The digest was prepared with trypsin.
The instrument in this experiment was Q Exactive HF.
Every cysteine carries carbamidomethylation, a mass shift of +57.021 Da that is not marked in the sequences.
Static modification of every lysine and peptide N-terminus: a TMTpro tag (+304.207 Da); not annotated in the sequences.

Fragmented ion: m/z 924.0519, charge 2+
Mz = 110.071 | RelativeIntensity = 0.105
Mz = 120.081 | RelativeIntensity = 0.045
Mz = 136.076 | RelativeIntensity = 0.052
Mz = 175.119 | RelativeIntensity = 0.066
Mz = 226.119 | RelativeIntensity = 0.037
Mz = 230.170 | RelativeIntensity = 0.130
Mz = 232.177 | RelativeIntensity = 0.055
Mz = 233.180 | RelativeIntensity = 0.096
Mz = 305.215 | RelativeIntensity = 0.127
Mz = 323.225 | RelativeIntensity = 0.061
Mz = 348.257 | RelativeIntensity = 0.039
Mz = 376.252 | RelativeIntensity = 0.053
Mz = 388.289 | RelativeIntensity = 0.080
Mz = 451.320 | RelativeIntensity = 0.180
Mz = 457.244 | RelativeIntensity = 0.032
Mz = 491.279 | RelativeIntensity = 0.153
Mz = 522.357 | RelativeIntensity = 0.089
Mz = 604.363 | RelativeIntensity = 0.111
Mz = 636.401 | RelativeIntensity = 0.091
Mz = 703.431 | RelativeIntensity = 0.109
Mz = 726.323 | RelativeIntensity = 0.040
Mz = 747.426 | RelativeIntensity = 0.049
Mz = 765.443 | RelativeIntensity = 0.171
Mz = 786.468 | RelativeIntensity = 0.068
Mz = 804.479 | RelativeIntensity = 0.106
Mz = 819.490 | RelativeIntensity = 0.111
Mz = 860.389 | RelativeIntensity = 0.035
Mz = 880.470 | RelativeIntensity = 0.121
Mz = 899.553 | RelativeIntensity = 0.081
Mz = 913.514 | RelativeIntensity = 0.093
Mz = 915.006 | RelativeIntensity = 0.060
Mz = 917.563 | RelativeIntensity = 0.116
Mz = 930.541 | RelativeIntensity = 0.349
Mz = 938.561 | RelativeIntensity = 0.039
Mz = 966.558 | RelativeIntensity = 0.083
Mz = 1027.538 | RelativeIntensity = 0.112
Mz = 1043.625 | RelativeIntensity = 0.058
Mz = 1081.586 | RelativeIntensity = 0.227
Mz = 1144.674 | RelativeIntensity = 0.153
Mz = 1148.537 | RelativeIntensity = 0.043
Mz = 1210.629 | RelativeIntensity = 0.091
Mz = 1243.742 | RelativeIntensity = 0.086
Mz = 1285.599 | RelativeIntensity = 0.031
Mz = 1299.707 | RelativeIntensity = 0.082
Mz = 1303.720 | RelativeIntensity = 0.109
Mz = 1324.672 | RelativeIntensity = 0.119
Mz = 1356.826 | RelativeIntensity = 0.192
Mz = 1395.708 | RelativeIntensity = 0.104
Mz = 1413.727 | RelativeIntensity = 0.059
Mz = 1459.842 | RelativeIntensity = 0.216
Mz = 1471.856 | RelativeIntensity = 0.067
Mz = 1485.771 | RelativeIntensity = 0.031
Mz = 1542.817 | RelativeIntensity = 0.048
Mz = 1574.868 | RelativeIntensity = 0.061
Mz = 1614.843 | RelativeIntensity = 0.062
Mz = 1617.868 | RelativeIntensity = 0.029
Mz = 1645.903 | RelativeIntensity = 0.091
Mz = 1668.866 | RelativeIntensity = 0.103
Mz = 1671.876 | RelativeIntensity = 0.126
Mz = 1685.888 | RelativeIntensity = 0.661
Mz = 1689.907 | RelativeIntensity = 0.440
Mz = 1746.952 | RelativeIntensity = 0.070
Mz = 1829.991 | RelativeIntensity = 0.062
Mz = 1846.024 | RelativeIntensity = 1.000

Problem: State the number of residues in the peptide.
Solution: 14 residues.

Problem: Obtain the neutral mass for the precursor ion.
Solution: 1846.089 Da; that is (m/z − 1.00728) times 2.

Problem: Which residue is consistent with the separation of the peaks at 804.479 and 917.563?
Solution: Measured gap 113.084 versus residue mass 113.084: a match to leucine or isoleucine (L/I).

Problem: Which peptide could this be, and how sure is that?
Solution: ADLVTLPPYVTVVR (99%)

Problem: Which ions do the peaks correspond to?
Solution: {"930.541": "y8", "1356.826": "y12", "1144.674": "y10", "491.279": "b2", "305.215": "whole tag", "917.563": "b6", "604.363": "b3", "703.431": "b4", "804.479": "b5", "913.514": "y8-NH3", "1243.742": "y11", "899.553": "b6-H2O", "786.468": "b5-H2O", "1471.856": "y13", "175.119": "y1", "1043.625": "y9", "376.252": "b1", "136.076": "immonium Y", "348.257": "a1", "457.244": "int. PPYV"}

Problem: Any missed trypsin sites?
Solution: Zero.

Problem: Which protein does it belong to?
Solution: Leucine rich repeat containing 47 (Lrrc47, F1LT49), residues 588 to 601.